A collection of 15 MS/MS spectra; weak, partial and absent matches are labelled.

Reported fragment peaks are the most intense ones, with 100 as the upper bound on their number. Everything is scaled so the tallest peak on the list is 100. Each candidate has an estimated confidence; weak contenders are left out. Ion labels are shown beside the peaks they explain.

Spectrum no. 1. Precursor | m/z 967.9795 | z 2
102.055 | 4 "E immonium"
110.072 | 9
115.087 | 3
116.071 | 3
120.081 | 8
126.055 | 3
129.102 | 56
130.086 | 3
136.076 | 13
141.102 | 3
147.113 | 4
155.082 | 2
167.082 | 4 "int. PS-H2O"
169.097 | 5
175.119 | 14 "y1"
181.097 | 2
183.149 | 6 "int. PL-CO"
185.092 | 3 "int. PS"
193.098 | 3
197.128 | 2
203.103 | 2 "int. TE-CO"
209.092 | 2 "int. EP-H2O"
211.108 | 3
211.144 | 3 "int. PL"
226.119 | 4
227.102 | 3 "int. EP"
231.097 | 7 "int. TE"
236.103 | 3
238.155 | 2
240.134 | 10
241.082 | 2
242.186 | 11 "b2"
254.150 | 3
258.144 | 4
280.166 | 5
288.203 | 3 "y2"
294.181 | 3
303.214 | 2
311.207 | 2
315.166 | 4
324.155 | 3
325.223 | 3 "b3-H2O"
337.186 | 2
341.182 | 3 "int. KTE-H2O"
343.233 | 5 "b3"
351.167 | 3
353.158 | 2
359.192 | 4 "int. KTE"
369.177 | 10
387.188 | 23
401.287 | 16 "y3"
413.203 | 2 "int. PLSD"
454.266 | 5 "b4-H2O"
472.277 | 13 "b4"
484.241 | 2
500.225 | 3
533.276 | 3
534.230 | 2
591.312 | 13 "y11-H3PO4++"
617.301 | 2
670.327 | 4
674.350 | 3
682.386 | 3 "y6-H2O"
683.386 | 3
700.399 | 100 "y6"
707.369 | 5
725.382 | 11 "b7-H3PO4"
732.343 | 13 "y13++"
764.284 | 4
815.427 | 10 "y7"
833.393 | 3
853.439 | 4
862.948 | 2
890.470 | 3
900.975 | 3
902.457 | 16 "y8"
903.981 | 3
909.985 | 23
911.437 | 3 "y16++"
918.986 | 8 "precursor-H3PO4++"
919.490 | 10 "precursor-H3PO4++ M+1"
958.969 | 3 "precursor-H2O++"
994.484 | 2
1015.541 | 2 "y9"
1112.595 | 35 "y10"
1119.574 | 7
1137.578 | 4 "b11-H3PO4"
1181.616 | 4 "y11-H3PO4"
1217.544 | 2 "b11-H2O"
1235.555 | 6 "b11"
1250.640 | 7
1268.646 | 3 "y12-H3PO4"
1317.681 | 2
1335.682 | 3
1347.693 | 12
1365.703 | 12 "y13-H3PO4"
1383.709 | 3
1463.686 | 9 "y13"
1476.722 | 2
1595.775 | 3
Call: IKTEPSS(ph)PLSDPSDIIR (fairly confident, 95%)
Monoisotopic mass: 1933.9398 Da
Bonds covered: 12 of 16
From protein: Zinc finger and BTB domain-containing protein 21 (ZBTB21, Q9ULJ3)
Measured neutral mass: 1933.944 Da
Residues the ladder does not order: P5-S7, P12-D14

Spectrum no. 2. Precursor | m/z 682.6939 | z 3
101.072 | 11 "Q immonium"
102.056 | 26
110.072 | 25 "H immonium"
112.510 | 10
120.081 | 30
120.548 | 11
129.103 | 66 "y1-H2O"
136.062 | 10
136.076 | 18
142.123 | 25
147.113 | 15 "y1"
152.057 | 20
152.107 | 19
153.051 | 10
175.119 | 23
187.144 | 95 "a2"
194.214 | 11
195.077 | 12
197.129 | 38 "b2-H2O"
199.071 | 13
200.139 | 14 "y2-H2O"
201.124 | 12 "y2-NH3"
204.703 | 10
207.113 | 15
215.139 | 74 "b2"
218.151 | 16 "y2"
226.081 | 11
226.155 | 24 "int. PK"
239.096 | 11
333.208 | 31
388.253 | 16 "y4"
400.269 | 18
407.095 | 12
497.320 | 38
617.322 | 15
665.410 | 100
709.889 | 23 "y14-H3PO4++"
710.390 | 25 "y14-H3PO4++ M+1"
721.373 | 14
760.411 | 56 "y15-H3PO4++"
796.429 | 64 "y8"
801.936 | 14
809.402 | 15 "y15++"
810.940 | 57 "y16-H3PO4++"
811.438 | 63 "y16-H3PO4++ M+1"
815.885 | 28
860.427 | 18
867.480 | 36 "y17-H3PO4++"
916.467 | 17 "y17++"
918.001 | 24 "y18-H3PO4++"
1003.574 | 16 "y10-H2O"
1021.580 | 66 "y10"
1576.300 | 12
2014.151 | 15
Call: LTLTTS(ph)QSLPKPSSHGLAK (tentative, 50%); else LTLTTSQS(ph)LPKPSSHGLAK (tentative, 40%)
The fragments leave the site open.
From protein: Hyccin (HYCC1, Q9BYI3)
Measured neutral mass: 2045.060 Da

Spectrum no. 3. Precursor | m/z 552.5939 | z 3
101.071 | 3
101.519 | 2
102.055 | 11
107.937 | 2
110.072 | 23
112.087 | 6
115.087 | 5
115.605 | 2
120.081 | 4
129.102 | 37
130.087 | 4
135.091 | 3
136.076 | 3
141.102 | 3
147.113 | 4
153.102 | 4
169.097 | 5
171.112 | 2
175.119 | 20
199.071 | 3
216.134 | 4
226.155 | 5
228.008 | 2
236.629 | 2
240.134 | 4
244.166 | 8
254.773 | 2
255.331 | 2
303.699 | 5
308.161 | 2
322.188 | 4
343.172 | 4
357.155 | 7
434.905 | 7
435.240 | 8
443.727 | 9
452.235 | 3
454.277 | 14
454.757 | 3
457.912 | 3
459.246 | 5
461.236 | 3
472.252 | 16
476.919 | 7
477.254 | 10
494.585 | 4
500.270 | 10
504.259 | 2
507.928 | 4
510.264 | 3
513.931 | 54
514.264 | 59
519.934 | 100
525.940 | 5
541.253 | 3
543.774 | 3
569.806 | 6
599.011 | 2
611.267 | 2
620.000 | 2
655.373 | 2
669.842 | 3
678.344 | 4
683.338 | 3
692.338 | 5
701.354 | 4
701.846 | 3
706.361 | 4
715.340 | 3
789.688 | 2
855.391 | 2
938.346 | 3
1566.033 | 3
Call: no reliable match
Measured neutral mass: 1654.760 Da

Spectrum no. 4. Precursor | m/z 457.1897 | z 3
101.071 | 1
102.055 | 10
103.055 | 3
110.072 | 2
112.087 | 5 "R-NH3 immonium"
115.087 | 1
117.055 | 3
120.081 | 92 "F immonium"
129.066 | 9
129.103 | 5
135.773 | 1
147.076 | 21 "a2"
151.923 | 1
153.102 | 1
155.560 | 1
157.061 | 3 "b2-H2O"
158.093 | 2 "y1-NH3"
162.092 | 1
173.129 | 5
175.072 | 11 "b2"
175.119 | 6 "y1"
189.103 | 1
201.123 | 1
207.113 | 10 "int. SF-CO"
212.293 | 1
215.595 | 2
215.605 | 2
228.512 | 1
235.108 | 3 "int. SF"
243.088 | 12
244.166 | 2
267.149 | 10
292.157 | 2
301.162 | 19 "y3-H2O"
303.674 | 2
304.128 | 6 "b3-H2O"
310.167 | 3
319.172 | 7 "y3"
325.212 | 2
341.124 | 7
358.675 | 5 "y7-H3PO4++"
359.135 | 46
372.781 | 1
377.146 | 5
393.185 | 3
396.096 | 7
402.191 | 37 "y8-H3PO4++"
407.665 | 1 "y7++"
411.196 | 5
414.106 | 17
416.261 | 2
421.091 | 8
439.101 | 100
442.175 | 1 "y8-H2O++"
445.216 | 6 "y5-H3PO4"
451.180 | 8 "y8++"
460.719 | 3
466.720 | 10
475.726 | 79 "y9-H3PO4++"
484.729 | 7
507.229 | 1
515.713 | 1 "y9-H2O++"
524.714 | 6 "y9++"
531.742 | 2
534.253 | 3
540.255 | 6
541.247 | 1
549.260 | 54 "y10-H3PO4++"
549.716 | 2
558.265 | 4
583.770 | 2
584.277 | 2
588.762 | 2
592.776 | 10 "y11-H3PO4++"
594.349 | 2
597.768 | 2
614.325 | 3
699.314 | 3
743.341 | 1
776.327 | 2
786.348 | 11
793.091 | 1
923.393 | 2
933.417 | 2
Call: SSFFSDRGS(ph)GSR (fairly confident, 90%); else SSFFSDRGSGS(ph)R (doubtful, 10%)
The fragments leave the site open.
Monoisotopic mass: 1368.5460 Da
Bonds covered: 6 of 11
From protein: ATP-dependent RNA helicase DDX3X (DDX3X, O00571)
Measured neutral mass: 1368.547 Da
Residues the ladder does not order: D6-S9, G10-S11

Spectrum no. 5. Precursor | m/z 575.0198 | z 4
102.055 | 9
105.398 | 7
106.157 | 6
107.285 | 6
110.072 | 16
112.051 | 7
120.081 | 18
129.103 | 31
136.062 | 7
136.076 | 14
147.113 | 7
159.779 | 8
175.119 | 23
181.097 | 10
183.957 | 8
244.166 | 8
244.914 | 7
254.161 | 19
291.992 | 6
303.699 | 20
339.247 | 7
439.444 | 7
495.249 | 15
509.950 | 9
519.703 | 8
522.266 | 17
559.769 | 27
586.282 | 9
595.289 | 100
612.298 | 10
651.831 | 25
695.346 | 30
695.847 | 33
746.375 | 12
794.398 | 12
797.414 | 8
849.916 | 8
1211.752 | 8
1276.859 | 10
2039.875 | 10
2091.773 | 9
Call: not identified
Measured neutral mass: 2296.050 Da

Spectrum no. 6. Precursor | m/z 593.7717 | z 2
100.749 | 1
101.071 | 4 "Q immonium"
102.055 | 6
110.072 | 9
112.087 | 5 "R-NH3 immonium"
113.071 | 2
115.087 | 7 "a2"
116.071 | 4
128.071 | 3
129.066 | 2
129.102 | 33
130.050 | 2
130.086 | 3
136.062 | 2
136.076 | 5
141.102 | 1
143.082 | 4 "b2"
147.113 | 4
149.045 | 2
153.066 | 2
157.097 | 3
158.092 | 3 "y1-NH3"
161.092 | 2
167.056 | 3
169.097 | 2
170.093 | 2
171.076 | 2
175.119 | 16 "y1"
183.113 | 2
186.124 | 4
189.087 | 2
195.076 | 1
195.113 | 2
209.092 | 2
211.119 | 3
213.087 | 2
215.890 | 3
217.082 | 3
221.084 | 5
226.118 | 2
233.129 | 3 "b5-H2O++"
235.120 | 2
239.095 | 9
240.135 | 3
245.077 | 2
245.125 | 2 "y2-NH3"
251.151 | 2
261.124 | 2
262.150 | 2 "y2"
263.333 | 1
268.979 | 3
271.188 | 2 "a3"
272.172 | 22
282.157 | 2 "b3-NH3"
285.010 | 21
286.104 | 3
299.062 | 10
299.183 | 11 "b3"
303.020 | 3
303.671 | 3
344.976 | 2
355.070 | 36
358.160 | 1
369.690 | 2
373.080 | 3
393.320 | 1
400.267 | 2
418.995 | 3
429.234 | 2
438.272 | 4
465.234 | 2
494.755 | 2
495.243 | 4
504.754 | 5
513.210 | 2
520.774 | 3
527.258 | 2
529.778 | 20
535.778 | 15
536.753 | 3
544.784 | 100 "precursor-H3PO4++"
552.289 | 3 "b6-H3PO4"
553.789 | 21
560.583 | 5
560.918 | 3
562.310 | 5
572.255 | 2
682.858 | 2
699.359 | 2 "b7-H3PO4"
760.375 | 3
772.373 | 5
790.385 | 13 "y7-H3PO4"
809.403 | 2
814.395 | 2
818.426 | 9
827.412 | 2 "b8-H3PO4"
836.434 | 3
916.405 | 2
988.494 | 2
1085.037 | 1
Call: AARPSS(ph)FQSR (tentative, 60%); else AARPS(ph)SFQSR (tentative, 40%)
The fragments leave the site open.
From protein: Opioid growth factor receptor (OGFR, Q9NZT2)
Measured neutral mass: 1185.529 Da

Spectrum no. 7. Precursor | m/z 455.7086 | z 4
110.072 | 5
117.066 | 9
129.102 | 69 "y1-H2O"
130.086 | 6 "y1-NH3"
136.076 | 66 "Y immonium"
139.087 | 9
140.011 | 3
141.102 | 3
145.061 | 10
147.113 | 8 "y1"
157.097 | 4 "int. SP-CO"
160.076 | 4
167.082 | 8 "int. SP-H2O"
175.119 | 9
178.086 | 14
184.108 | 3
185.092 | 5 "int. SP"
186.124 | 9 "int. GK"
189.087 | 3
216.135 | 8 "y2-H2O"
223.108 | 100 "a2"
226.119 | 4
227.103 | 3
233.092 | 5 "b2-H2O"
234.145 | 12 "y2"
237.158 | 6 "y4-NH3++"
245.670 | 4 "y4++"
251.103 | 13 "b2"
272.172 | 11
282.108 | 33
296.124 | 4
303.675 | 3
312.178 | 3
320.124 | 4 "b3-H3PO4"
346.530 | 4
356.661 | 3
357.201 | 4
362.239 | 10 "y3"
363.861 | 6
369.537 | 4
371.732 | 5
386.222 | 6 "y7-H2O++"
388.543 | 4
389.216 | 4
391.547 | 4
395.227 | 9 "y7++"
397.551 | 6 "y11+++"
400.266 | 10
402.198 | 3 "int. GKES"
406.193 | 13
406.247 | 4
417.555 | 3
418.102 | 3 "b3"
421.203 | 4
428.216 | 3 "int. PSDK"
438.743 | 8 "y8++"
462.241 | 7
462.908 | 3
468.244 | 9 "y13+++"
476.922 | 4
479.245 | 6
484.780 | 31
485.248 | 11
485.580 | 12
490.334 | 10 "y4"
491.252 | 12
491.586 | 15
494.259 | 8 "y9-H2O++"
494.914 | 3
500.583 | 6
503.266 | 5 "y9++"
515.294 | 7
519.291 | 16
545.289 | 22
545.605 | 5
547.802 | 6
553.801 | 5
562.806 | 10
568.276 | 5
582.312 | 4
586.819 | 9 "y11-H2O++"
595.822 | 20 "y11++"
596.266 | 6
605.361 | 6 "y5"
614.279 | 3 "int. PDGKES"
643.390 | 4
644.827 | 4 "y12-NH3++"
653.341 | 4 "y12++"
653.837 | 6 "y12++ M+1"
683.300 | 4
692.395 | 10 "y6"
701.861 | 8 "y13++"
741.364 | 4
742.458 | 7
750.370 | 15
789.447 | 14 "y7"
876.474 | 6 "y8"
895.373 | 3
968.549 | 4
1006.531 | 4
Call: SYS(ph)PDGKESPSDKKSK (fairly confident, 90%); else S(ph)YSPDGKESPSDKKSK (doubtful, 5%)
The fragments leave the site open.
Monoisotopic mass: 1818.8037 Da
Bonds covered: 13 of 15
From protein: Matrin-3 (MATR3, P43243)
Measured neutral mass: 1818.805 Da
Residues the ladder does not order: S1-Y2, G6-K7

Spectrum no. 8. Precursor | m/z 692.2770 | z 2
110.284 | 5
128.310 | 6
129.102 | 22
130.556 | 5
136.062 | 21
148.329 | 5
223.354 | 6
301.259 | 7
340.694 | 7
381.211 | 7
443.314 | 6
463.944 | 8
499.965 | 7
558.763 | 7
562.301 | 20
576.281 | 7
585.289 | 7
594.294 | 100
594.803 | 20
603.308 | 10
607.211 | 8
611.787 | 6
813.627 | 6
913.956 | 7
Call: unidentified
Measured neutral mass: 1382.539 Da

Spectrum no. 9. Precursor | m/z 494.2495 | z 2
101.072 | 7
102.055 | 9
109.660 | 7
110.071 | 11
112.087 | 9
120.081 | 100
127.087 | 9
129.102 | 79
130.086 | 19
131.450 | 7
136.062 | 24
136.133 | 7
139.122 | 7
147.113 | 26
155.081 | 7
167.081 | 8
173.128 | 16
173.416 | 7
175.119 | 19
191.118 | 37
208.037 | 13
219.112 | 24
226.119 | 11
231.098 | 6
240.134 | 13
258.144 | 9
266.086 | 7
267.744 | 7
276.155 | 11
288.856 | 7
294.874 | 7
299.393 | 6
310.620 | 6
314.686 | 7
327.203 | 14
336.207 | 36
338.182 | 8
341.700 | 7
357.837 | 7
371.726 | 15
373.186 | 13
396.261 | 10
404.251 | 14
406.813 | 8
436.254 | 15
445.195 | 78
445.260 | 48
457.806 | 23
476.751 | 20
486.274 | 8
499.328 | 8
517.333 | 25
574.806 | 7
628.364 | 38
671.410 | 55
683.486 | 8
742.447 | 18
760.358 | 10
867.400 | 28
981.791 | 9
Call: not identified
Measured neutral mass: 986.484 Da

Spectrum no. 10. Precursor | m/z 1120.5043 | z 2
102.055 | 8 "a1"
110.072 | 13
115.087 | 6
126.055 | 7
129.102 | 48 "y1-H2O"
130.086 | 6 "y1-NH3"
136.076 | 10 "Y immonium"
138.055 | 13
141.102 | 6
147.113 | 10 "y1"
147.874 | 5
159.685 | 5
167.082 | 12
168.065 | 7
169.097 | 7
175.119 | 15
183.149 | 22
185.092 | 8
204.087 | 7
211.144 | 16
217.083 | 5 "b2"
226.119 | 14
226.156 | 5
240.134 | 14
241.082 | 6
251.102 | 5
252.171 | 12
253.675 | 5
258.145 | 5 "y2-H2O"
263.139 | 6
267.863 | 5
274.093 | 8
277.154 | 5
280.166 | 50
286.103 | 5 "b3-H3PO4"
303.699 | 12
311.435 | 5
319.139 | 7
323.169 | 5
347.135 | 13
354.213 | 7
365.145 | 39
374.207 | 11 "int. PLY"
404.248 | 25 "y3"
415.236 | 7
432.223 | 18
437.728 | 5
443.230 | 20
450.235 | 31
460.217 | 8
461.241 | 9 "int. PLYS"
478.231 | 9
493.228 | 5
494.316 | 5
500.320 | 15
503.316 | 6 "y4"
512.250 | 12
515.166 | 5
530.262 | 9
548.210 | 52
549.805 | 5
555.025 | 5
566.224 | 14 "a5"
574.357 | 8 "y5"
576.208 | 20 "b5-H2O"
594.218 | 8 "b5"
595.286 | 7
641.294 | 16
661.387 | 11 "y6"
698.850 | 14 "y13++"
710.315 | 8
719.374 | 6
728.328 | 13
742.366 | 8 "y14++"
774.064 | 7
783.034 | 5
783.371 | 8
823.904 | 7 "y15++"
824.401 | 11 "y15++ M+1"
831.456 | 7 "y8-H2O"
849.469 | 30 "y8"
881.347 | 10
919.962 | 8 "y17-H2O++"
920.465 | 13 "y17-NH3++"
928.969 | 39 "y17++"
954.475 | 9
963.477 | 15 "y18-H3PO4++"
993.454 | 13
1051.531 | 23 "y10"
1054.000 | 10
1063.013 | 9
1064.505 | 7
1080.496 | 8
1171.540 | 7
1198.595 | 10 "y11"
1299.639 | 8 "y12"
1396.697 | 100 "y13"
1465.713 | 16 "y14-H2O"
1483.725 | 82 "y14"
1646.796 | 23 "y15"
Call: ESS(ph)PLYSPTFSDSTSAVKEK (confident, 98%)
Monoisotopic mass: 2238.9933 Da
Bonds covered: 14 of 19
From protein: Microtubule-associated protein 1B (MAP1B, P46821)
Measured neutral mass: 2238.994 Da
Residues the ladder does not order: E1-S2, P4-L5, S11-D12, S13-T14, K18-E19

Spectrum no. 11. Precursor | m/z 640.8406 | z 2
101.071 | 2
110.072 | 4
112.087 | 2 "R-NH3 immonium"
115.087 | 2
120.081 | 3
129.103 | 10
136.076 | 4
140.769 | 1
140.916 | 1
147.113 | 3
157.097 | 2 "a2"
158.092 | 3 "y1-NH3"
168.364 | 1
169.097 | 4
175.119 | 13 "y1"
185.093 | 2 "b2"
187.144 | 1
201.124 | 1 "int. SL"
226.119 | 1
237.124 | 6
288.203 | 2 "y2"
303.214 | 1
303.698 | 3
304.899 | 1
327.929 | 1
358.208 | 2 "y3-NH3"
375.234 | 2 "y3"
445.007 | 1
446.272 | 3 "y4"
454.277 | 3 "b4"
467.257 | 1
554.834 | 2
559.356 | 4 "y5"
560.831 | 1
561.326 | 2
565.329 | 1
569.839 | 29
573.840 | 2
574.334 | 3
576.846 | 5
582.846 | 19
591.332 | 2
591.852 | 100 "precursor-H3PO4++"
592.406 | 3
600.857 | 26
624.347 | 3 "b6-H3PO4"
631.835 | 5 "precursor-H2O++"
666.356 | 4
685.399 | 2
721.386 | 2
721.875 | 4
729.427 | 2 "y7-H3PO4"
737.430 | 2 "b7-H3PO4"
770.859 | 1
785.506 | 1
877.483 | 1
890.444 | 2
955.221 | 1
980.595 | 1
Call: SPLRTS(ph)LASLR (tentative, 55%); else SPLRT(ph)SLASLR (tentative, 40%)
The fragments leave the site open.
From protein: Junctophilin-1 (JPH1, Q9HDC5)
Measured neutral mass: 1279.667 Da

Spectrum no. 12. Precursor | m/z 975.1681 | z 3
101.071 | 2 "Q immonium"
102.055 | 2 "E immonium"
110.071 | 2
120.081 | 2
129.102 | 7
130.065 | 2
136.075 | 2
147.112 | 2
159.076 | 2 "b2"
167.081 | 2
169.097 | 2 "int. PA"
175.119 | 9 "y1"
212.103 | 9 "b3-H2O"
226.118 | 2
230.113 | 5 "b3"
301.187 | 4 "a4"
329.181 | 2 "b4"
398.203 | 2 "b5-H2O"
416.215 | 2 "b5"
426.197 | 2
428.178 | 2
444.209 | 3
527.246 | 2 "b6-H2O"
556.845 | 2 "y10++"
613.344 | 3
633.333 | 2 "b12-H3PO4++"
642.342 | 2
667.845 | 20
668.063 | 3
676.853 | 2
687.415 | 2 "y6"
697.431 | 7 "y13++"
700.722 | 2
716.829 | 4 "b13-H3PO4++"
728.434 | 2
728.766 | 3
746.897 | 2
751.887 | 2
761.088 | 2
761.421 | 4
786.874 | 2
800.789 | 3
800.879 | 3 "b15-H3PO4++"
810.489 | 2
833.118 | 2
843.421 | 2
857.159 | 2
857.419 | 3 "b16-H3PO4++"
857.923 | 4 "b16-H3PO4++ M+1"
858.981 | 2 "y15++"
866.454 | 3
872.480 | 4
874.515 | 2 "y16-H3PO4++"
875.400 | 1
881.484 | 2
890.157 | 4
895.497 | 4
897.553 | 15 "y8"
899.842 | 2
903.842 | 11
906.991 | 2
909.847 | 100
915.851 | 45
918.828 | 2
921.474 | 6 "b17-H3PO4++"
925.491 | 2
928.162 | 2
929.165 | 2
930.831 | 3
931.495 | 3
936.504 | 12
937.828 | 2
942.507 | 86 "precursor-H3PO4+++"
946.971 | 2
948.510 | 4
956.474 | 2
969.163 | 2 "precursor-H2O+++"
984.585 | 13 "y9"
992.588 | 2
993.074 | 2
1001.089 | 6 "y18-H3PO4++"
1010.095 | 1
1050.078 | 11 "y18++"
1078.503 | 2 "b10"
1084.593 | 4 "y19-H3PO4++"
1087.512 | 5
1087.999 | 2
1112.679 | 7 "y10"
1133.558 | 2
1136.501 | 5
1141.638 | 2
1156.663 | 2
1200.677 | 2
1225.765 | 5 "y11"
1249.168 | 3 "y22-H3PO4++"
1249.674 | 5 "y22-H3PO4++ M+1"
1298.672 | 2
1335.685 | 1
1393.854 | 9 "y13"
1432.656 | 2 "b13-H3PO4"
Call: ASAVSELS(ph)PRERS(ph)PALKSPLQSVVVR (confident, 99%)
Monoisotopic mass: 2922.4729 Da
Bonds covered: 14 of 25
From protein: Thyroid hormone receptor-associated protein 3 (THRAP3, Q9Y2W1)
Measured neutral mass: 2922.482 Da
Residues the ladder does not order: A1-S2, E6-S8, P9-R10, R12-S13, P14-A15, P19-L20, Q21-V25

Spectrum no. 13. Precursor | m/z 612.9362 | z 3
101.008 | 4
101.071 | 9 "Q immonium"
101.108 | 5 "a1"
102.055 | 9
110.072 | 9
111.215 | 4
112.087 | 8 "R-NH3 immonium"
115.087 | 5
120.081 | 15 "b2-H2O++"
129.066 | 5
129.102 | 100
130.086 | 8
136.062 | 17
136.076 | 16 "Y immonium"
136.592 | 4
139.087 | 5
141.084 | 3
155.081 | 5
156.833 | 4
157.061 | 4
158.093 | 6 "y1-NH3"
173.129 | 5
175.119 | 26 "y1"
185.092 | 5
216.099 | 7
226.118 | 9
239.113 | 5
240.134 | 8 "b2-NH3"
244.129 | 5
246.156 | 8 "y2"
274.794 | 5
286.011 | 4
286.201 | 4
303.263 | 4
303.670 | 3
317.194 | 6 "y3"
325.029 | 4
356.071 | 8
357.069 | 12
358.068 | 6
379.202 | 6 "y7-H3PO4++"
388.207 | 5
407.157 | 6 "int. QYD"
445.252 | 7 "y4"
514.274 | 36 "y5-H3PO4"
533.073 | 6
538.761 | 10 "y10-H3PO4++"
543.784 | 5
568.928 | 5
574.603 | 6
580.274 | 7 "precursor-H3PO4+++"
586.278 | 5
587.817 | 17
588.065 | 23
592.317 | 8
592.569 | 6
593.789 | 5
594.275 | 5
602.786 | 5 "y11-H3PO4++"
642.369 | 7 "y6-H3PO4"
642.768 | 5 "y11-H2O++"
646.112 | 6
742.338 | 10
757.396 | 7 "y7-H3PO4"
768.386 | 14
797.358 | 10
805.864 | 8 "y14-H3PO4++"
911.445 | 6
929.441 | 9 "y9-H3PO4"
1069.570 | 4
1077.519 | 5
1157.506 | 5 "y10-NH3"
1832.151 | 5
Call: KQYDQFGDDKS(ph)QAAR (confident, 99%)
Monoisotopic mass: 1835.7840 Da
Bonds covered: 4 of 14
From protein: DnaJ homolog subfamily B member 12 (DNAJB12, Q9NXW2)
Measured neutral mass: 1835.787 Da
Residues the ladder does not order: K1-S11

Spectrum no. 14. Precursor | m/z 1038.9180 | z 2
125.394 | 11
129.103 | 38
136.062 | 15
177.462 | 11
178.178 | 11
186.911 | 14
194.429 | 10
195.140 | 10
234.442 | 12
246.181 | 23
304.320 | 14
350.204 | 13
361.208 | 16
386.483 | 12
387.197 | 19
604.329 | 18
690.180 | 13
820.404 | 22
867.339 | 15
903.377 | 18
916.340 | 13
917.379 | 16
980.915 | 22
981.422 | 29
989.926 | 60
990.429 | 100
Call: no peptide assigned
Measured neutral mass: 2075.821 Da

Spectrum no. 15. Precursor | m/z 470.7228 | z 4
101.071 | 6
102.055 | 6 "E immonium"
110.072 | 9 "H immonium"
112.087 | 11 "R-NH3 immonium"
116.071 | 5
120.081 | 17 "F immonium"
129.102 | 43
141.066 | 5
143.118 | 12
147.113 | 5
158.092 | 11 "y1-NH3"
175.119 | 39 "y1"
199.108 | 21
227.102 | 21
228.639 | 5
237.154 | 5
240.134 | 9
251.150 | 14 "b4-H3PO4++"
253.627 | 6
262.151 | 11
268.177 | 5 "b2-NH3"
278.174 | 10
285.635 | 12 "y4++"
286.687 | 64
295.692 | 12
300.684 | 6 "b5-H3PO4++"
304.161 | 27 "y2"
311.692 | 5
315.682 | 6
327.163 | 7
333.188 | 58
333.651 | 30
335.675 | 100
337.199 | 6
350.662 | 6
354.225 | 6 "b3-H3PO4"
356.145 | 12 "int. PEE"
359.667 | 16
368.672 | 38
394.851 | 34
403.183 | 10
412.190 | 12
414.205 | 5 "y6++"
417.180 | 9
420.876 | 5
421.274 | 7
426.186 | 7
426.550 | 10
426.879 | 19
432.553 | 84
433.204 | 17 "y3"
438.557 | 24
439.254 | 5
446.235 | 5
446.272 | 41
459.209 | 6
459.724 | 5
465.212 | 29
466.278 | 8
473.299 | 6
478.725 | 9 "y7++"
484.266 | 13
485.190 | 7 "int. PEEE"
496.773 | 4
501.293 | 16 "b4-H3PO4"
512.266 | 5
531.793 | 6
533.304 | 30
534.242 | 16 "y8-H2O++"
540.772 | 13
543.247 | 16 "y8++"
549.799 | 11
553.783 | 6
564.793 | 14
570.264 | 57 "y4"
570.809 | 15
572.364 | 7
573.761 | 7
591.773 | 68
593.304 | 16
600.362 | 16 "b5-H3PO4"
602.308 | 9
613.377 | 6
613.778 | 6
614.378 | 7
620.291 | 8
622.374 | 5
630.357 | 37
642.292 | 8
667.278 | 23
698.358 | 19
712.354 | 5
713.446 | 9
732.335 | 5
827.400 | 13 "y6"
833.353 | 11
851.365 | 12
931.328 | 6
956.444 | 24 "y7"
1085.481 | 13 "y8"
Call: KRS(ph)FVPEEEKHEER (confident, 99%)
Monoisotopic mass: 1878.8625 Da
Bonds covered: 7 of 13
From protein: PHD finger protein 14 (PHF14, O94880)
Measured neutral mass: 1878.862 Da
Residues the ladder does not order: K1-P6, E9-K10

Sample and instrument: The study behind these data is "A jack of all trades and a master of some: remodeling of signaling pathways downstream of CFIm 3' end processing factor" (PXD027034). Origin (species): Homo sapiens. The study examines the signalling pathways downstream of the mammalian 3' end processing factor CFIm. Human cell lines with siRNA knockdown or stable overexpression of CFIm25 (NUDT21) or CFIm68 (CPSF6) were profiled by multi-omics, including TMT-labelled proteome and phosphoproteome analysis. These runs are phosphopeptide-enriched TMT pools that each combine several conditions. Note that the instrument was Q Exactive HF.